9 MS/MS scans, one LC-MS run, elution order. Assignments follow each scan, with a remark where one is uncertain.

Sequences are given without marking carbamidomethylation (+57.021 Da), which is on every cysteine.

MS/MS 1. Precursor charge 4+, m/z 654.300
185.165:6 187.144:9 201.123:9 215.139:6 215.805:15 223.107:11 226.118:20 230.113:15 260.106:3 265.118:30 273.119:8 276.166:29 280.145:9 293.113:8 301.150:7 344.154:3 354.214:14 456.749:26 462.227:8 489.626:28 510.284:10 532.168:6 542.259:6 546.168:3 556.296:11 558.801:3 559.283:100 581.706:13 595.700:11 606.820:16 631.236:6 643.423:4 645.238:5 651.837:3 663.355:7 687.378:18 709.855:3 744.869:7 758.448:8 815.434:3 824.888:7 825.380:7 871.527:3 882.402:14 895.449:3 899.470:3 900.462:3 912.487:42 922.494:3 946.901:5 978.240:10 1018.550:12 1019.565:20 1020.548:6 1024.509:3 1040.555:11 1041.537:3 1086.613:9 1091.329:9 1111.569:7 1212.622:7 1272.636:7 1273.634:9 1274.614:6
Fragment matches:
- y(2) +TR, 276.17
- y(4) +GE, 462.23
- y(5) +P, 559.28
- y(5)++, 280.15
- y(6) +K, 687.38
- y(7) +Q, 815.43
- y(8) +P, 912.49
- y(8)++, 456.75
- y(10) +GA, 1040.56
- y(11)++ +A, 556.30
- y(12) +T, 1212.62
- y(12)++, 606.82
- y(13)++ +I, 663.36
- y(17)++, 895.45
- b(2) +YE, 293.11
- b(8), 978.24
- b(9) +L, 1091.33
- y(4)-NH3++, 223.11
- y(5)-NH3, 542.26
- a(2), 265.12
- int IT-CO, 187.14
- int IT, 215.14
- int PQ, 226.12
- int TAG, 230.11
- int TAGA, 301.15
- int PQK, 354.21
Top hit: YEDCADADLVVITAGAPQKPGETR with a calcium ion in place of two protons (+37.947 Da) (unlocalised)
Assignment confidence: 0.90
Protein match: L-lactate dehydrogenase (ldh, P26283)

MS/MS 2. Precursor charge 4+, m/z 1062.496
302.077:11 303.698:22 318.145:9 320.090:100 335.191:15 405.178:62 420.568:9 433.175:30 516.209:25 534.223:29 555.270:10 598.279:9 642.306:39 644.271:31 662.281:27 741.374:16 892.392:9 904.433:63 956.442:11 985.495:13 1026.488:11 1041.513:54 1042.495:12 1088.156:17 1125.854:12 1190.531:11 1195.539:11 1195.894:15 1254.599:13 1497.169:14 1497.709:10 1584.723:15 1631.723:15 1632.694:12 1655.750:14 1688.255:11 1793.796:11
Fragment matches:
- y(3) +STK, 335.19
- y(5) +GY, 555.27
- y(6) +S, 642.31
- y(7) +V, 741.37
- y(8) +Y, 904.43
- y(14), 1584.72
- y(15) +A, 1655.75
- y(19)++, 956.44
- y(31)++, 1631.72
- y(31)+++, 1088.16
- y(32)++ +L, 1688.26
- y(32)+++, 1125.85
- y(34)+++ +PI, 1195.89
- b(3) +DM(ox)G, 320.09
- b(4) +L, 433.18
- b(5) +T, 534.22
- b(6) +Q, 662.28
- b(9) +PIL, 985.50
- b(12) +GPD, 1254.60
- b(29)++, 1497.17
- b(3)-H2O, 302.08
- b(5)-H2O, 516.21
- b(6)-CH4SO, 598.28
- b(6)-H2O, 644.27
- a(4), 405.18
- int M(ox)GL, 318.15
Top hit: DM(ox)GLTQPILGPDGFNDEKYVEGAGAANTN(deam)NVHYVSGYSTK
Assignment confidence: 0.40
Other candidates: DM(ox)GLTQPILGPDGFNDEKYVEGAGAAN(deam)TNNVHYVSGYSTK - 0.40; DM(ox)GLTQPILGPDGFNDEKYVEGAGAANTNN(deam)VHYVSGYSTK - 0.10
Protein match: ABC transporter substrate-binding protein (IGS65_000420, A0AAX1K2I9)

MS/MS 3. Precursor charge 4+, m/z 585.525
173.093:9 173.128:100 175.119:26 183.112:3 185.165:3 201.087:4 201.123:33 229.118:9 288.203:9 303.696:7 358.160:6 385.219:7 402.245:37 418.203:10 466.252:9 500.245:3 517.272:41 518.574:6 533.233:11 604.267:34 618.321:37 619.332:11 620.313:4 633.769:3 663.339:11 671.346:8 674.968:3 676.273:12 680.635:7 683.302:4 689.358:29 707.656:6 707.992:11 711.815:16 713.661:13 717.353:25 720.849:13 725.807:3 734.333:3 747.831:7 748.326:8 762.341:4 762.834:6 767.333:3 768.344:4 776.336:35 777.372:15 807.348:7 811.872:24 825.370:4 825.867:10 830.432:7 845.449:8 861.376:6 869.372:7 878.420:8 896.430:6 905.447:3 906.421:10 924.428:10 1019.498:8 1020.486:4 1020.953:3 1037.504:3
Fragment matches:
- y(1) +R, 175.12
- y(2) +L, 288.20
- y(3) +N, 402.25
- y(4) +D, 517.27
- y(5) +T, 618.32
- y(6) +A, 689.36
- y(8) +GV, 845.45
- y(11)++ +HQE, 620.31
- y(17)+++, 680.64
- y(18)+++ +V, 713.66
- b(2) +SL, 201.12
- b(11)++, 683.30
- b(12)++ +E, 747.83
- b(13)++ +G, 776.34
- b(14)++ +V, 825.87
- y(3)-NH3, 385.22
- y(4)-NH3, 500.25
- y(6)-H2O, 671.35
- b(2)-H2O, 183.11
- b(13)-H2O++, 767.33
- a(2), 173.13
- int AT, 173.09
- int LD, 229.12
- int ELD, 358.16
- b(12)++ 13C, 748.33
Top hit: SLVEELDYLHQEGVATDNLR with a calcium ion in place of two protons (+37.947 Da); the site is not settled
Assignment confidence: 0.90
Protein match: Adenylosuccinate synthetase (purA, Q8DW14)

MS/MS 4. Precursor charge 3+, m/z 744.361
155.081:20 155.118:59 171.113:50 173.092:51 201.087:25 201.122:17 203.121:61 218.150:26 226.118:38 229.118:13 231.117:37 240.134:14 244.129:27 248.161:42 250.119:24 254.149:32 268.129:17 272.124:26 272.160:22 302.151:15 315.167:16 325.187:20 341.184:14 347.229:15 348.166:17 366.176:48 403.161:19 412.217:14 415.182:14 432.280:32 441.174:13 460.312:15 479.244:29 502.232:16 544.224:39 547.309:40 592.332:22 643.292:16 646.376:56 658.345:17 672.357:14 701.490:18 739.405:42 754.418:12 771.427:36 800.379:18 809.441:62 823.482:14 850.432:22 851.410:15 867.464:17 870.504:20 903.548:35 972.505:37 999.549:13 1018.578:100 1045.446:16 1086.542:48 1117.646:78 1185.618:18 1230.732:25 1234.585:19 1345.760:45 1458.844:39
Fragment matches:
- y(2) +AK, 218.15
- y(4) +TI, 432.28
- y(5) +D, 547.31
- y(6) +V, 646.38
- y(7) +Y, 809.44
- y(8) +Y, 972.51
- y(9) +N, 1086.54
- y(10) +V, 1185.62
- b(2) +VM, 231.12
- b(3) +A, 302.15
- b(5) +EA, 502.23
- b(10), 1045.45
- y(2)-NH3, 201.12
- a(2), 203.12
- int AEA, 272.12
- int MAEA, 403.16
- int PSTE, 415.18
- int NYY, 441.17
- int PSTEE, 544.22
- int PSTEEV, 643.29
Top hit: VMAEAPSTEEVNYYVDTIAK as its M+1 isotope
Assignment confidence: 0.99
Monoisotopic mass: 2229.0511 Da
Matched intensity: 33%
Protein match: Phosphoglucosamine mutase (glmM, Q8DTC6)
Order not shown by the fragments: V1-M2, E4-A5, P6-E10, T17-I18, A19-K20

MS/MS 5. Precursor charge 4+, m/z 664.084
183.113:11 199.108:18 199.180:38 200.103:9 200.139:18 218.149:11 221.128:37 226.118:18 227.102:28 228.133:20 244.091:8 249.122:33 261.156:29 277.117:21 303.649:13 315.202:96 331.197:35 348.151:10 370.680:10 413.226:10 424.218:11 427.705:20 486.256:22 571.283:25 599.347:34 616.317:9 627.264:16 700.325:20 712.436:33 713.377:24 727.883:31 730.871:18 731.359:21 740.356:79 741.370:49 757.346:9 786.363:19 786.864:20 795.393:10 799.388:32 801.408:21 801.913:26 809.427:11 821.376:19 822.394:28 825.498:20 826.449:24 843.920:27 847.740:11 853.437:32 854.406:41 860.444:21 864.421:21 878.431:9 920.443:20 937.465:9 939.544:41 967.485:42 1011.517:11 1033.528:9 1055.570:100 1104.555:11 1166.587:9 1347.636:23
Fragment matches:
- y(2) +NK, 261.16
- y(3) +Y, 424.22
- y(4) +F, 571.28
- y(6) +VE(na), 821.38
- y(7) +V, 920.44
- y(8) +L, 1033.53
- y(9) +A, 1104.56
- y(11) +NE, 1347.64
- y(12)++ +I, 730.87
- y(13)++ +E, 795.39
- y(14)++ +P, 843.92
- b(6), 740.36
- b(6)++, 370.68
- b(7) +I, 853.44
- b(8) +N, 967.49
Top hit: LPERDEINPEINEALVVEFYNK and a sodium ion in place of a proton (+21.982 Da), position not fixed by the fragments
Assignment confidence: 0.90
Protein match: Small ribosomal subunit protein uS4 (rpsD, P59133)

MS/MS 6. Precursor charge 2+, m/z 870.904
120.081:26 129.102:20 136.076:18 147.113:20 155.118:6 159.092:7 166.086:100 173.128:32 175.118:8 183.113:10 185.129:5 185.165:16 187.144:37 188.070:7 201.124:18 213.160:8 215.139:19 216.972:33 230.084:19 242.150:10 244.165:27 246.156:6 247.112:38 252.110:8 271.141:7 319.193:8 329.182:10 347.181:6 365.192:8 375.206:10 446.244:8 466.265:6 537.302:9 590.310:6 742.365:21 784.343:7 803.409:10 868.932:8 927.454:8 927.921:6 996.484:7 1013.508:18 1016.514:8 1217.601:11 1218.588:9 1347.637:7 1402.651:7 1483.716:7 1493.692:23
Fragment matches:
- y(1) +K, 147.11
- y(3) +AT, 319.19
- y(4) +F, 466.27
- y(5) +A, 537.30
- y(9), 1013.51
- y(11) +GF, 1217.60
- y(13) +FE, 1493.69
- b(2) +VM(ox), 247.11
- y(1)-H2O, 129.10
- y(9)-NH3, 996.48
- b(2)-CH4SO, 183.11
- imm(F), 120.08
Top hit: VM(ox)FEGFSNFQAFATK as its M+1 isotope
Assignment confidence: 0.80
Other candidates: VM(ox)FEGFSN(deam)FQAFATK - 0.05

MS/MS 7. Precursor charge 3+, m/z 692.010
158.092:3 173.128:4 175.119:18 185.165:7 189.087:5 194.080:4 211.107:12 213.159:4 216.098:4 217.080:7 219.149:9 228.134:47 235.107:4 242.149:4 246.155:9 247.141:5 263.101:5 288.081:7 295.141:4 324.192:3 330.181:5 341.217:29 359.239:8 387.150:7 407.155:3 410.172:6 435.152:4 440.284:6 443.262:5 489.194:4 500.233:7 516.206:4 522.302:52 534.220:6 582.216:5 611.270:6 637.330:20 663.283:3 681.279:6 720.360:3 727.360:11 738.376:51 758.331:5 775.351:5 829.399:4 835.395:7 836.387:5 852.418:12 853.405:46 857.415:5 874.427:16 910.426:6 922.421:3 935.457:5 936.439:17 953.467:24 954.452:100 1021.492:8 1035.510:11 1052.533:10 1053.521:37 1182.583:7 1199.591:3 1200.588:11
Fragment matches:
- y(1) +R, 175.12
- y(2) +A, 246.16
- y(3) +L, 359.24
- y(4) +Y, 522.30
- y(5) +D, 637.33
- y(6) +T, 738.38
- y(7) +N(deam), 853.41
- y(8) +T, 954.45
- y(9) +V, 1053.52
- y(10) +F, 1200.59
- b(2) +VQ, 228.13
- b(3) +L, 341.22
- b(4) +V, 440.28
- b(7) +GDD, 727.36
- b(8) +F, 874.43
- b(9) +F, 1021.49
- y(1)-NH3, 158.09
- y(6)-H2O, 720.36
- y(7)-H2O, 835.40
- y(8)-H2O, 936.44
- y(9)-H2O, 1035.51
- y(10)-H2O, 1182.58
- b(2)-NH3, 211.11
- b(3)-NH3, 324.19
- int LV-CO, 185.17
- int TN(deam)-CO, 189.09
- int LV, 213.16
- int TN(deam), 217.08
- int FV-CO, 219.15
- int DF-CO, 235.11
- int QL, 242.15
- int FV, 247.14
- int DF, 263.10
- int GDD, 288.08
- int FF, 295.14
- int VGDD, 387.15
- int DFF, 410.17
- int GDDF, 435.15
Top hit: VQLVGDDFFVTN(deam)TDYLAR
Assignment confidence: 0.90
Monoisotopic mass: 2073.0055 Da
Matched intensity: 80%
Protein match: Enolase (eno, Q8DTS9)
Order not shown by the fragments: V1-Q2, G5-D7

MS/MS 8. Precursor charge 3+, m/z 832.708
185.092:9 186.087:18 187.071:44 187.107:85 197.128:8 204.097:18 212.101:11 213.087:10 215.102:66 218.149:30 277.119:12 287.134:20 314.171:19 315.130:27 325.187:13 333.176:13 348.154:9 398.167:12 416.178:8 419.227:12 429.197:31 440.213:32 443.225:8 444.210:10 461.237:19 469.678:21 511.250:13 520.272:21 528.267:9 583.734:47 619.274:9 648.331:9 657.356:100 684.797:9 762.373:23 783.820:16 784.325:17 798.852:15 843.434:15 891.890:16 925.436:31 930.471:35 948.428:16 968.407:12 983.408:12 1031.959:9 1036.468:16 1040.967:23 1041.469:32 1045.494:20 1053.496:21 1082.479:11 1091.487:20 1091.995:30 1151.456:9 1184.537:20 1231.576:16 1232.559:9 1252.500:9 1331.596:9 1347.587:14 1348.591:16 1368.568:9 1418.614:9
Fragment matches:
- y(2) +AK, 218.15
- y(3) +D, 333.18
- y(4) +Q, 461.24
- y(6) +PV, 657.36
- y(7) +W, 843.43
- y(8) +S, 930.47
- y(9) +D, 1045.49
- y(10) +W, 1231.58
- y(13)++ +LD(k)V, 798.85
- y(15)++ +AD, 891.89
- y(16)++ +I, 948.43
- y(18)++ +GQ, 1040.97
- y(19)++ +T, 1091.49
- b(2) +DA, 187.07
- b(3) +Q, 315.13
- b(4) +T, 416.18
- y(4)-H2O, 443.23
- y(4)-NH3, 444.21
- y(18)-H2O++, 1031.96
- y(19)-H2O++, 1082.48
- b(4)-H2O, 398.17
- a(3), 287.13
- int PVQ, 325.19
- int PVQD, 440.21
- int PVQDA, 511.25
- y(18)++ 13C, 1041.47
- y(19)++ 13C, 1092.00
Top hit: DAQTGQIADLDVWDSWPVQDAK with a potassium ion in place of a proton (+37.956 Da) (unlocalised)
Assignment confidence: 0.90
Protein match: Levansucrase (ftf, P11701)

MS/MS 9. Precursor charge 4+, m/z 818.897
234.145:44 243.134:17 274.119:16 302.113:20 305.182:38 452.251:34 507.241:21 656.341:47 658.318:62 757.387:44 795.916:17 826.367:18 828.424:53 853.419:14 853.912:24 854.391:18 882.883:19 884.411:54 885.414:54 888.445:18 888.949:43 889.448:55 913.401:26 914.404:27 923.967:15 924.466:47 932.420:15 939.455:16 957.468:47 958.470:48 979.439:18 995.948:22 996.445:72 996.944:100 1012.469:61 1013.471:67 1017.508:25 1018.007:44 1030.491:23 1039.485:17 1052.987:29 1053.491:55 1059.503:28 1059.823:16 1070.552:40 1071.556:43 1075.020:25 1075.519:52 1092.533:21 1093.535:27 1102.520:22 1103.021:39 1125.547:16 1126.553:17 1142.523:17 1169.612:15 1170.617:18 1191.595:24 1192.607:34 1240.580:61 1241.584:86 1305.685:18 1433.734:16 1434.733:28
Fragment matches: -
Top hit: none found

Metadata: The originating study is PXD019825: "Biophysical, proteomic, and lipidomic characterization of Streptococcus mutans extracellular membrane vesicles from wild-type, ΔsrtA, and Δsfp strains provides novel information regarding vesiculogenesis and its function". The biological material was derived from Streptococcus mutans serotype C. Conditions of this sample: material: cytoplasmic membrane; medium: Terleckyj defined medium; genotype: srtA deletion. The proteins were cleaved with trypsin. Mass spectrometer: Q Exactive HF.